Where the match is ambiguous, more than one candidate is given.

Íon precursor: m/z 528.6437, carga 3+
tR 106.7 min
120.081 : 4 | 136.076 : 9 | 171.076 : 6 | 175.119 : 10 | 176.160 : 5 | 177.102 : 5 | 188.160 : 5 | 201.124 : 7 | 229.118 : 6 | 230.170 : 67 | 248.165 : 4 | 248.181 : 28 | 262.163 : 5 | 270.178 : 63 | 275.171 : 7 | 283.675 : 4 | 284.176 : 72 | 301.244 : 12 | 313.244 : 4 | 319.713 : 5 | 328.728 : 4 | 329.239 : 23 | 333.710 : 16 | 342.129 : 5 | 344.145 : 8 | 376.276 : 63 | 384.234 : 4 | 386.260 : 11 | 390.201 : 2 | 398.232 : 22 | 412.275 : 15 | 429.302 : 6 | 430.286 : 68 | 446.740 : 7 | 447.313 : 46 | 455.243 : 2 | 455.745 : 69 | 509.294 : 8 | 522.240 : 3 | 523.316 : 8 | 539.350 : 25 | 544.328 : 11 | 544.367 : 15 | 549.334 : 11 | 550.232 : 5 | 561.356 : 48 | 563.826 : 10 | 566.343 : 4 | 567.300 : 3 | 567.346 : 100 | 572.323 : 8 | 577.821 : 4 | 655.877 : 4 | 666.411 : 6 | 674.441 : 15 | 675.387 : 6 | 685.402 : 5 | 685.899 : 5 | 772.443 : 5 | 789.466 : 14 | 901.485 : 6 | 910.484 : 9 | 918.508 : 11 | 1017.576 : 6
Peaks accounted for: [(376.276, "y1 +K[TMT6plex]"), (447.313, "y2 +A"), (561.356, "y3 +N"), (674.441, "y4 +L"), (789.466, "y5 +D"), (918.508, "y6 +E"), (1017.576, "y7 +V"), (509.294, "y7++"), (577.821, "y8++ +H"), (329.239, "b1 +[TMT6plex]-V"), (430.286, "b2 +T"), (567.346, "b3 +H"), (284.176, "b3++"), (666.411, "b4 +V"), (333.710, "b4++"), (398.232, "b5++ +E"), (910.484, "b6 +D"), (455.745, "b6++"), (429.302, "y2-H2O"), (544.328, "y3-NH3"), (772.443, "y5-NH3"), (901.485, "y6-NH3"), (412.275, "b2-H2O"), (549.334, "b3-H2O"), (275.171, "b3-H2O++"), (446.740, "b6-H2O++"), (301.244, "a1"), (539.350, "a3"), (201.124, "int. VE-CO"), (229.118, "int. VE"), (344.145, "int. VED"), (230.170, "cleaved tag")]
Putative peptide: [TMT6plex]-VTHVEDLNAK[TMT6plex] (0.99)
Precursor mass error: +0.5 ppm
Explained intensity: 75%
Cleavages seen: 9 of 9
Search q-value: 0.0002
Neutral mass: 1582.909 Da

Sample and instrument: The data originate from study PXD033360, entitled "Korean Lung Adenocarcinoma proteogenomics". Sample origin: Homo sapiens. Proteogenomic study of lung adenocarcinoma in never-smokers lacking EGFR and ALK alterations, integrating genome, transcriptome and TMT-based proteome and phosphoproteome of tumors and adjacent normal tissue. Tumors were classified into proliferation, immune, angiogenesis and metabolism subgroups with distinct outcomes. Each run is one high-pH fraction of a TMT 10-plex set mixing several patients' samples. The peptides come from proteins digested with trypsin. Instrument: Q Exactive (fragmentation by HCD).